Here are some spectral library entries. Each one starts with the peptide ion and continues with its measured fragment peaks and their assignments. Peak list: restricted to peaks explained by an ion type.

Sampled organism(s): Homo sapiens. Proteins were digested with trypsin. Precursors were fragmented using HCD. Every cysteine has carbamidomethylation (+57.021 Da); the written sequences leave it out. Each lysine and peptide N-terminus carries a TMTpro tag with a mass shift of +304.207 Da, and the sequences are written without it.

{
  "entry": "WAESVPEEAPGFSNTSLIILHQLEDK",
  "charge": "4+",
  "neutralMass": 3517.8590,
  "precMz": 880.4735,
  "ms2": [[451.3182, 100, "y1"], [877.4707, 57, "b5"], [778.4023, 42, "b4"], [120.0804, 40, "imm. F"], [356.1443, 32, "int(PEE)"], [1108.6113, 31, "y17^2+"], [305.2132, 28, "intact tag"], [691.3706, 22, "b3"], [760.3935, 22, "b4-H2O"], [491.2920, 18, "b1"], [1073.5897, 17, "y6"], [859.4601, 16, "b5-H2O"], [427.1809, 15, "int(PEEA)"], [808.4699, 14, "y4"], [562.3282, 13, "b2"], [1186.6709, 10, "y7"], [695.3859, 9, "y3"], [566.3453, 9, "y2"], [936.5294, 9, "y5"], [849.4778, 8, "a5"], [1060.0839, 8, "y16^2+"], [750.4079, 7, "a4"]]
}
How sure: 0.99

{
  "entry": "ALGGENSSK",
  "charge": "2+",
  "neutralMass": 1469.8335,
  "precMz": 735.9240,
  "ms2": [[376.2503, 100, "b1"], [982.5085, 63, "y7"], [1095.5928, 55, "y8"], [305.2132, 44, "intact tag"], [489.3340, 43, "b2"], [348.2554, 36, "a1"], [732.4184, 34, "b5"], [451.3185, 31, "y1"], [625.3818, 31, "y3"], [846.4622, 30, "b6"], [739.4250, 27, "y4"], [546.3553, 23, "b3"], [538.3503, 23, "y2"], [925.4878, 22, "y6"], [727.4075, 21, "prec-NH3^2+"], [1020.5240, 19, "b8"], [933.4956, 18, "b7"], [726.9171, 16, "prec-H2O^2+"], [603.3774, 15, "b4"], [704.4232, 10, "a5"], [868.4682, 8, "y5"], [1002.5115, 8, "b8-H2O"]]
}
How sure: 0.99

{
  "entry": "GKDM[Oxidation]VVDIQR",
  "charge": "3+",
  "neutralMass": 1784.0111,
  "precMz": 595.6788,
  "ms2": [[574.6774, 100, "prec-CH4SO^3+ M+1"], [574.3434, 59, "prec-CH4SO^3+"], [416.2602, 54, "y3"], [175.1185, 41, "y1"], [812.4594, 26, "y7-CH4SO"], [455.2844, 14, "b3^2+"], [685.3834, 10, "b7^2+"], [286.1498, 9, "y2-NH3"], [305.2128, 8, "intact tag"], [531.2862, 8, "y4"], [1406.7657, 8, "y9-NH3"], [158.0919, 6, "y1-NH3"], [1405.7655, 5, "y9-H2O"], [729.4214, 5, "y6"], [797.4484, 5, "b9-NH3^2+"], [399.2336, 4, "y3-NH3"], [303.1765, 4, "y2"]]
}
How sure: 0.99

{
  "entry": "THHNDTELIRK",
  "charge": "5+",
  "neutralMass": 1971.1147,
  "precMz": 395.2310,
  "ms2": [[417.2974, 100, "y4^2+"], [543.3192, 91, "b2"], [455.2275, 73, "b5^2+"], [481.8182, 59, "y5^2+"], [360.7556, 45, "y3^2+"], [397.7142, 38, "b4^2+"], [305.2134, 36, "intact tag"], [303.8210, 35, "b5^3+"], [406.2608, 34, "b1"], [496.7455, 30, "b6-H2O^2+"], [340.6933, 27, "b3^2+"], [515.3240, 26, "a2"], [451.3186, 23, "y1"], [472.8130, 22, "y5-H2O^2+"], [252.1085, 18, "int(HN)"], [525.3094, 17, "b2-H2O"], [304.2135, 17, "y2^2+"], [532.3421, 15, "y6^2+"], [512.3178, 14, "int(ELIR)"], [590.3924, 14, "y2-NH3"], [367.1353, 13, "int(HND)"], [505.7504, 11, "b6^2+"], [265.4789, 10, "b4^3+"], [446.7126, 9, "b5-NH3^2+"], [275.1247, 8, "int(HH)"], [561.2665, 7, "b7-H2O^2+"], [388.7098, 6, "b4-H2O^2+"]]
}
How sure: 0.99